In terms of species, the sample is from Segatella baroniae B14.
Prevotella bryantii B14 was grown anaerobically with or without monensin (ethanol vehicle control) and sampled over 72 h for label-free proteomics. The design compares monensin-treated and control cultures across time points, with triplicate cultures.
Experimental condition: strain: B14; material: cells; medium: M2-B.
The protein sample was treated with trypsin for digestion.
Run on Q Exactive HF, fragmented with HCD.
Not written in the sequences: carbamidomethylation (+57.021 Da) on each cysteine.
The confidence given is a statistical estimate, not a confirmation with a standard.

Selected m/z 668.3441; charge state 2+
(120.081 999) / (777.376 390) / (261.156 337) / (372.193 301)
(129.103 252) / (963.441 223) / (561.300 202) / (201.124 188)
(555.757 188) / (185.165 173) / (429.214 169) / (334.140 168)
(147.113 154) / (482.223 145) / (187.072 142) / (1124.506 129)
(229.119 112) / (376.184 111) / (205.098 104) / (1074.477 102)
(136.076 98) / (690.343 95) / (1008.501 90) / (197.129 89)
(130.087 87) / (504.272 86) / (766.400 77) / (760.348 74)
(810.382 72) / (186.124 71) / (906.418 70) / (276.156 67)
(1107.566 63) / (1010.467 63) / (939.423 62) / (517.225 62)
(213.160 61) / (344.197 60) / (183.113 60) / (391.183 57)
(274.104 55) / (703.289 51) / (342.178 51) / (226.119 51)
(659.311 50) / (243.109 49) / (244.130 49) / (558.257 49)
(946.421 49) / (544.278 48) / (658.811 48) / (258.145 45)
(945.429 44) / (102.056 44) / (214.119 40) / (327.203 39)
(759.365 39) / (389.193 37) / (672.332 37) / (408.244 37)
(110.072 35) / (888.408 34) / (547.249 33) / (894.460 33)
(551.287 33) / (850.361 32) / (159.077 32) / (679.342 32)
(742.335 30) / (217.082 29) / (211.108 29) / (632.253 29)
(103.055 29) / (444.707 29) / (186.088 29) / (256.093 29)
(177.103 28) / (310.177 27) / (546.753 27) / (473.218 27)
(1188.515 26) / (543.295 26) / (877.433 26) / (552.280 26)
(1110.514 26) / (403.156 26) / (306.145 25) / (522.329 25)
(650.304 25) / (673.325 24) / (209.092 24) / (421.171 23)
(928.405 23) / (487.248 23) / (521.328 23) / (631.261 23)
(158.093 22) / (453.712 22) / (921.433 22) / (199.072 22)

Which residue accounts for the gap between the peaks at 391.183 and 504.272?
The peaks are 113.089 apart, matching leucine or isoleucine (L/I) with residue mass 113.084.

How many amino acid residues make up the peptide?
11 residues long.

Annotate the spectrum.
102.06 is a1 | 129.10 is y1-18 | 130.09 is y1-17 | 136.08 is Y immonium | 147.11 is y1 | 201.12 is a2 | 211.11 is b2-18 | 229.12 is b2 | 258.15 is y2-18 | 276.16 is y2 | 310.18 is b3-18 | 391.18 is y3 | 504.27 is y4 | 552.28 is b5-18 | 650.30 is y5-17 | 766.40 is y6 | 877.43 is y7-17 | 894.46 is y7 | 1008.50 is y8 | 1107.57 is y9

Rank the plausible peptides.
EVVNQVYLDEK
Estimated confidence: very strong

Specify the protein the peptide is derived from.
ATPase, MoxR family (moxR, D8DWM3), residues 222 to 232.

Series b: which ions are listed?
b2.

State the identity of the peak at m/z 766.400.
At m/z 766.400: y6, corresponding to the last 6 residues (VYLDEK), charge 1+.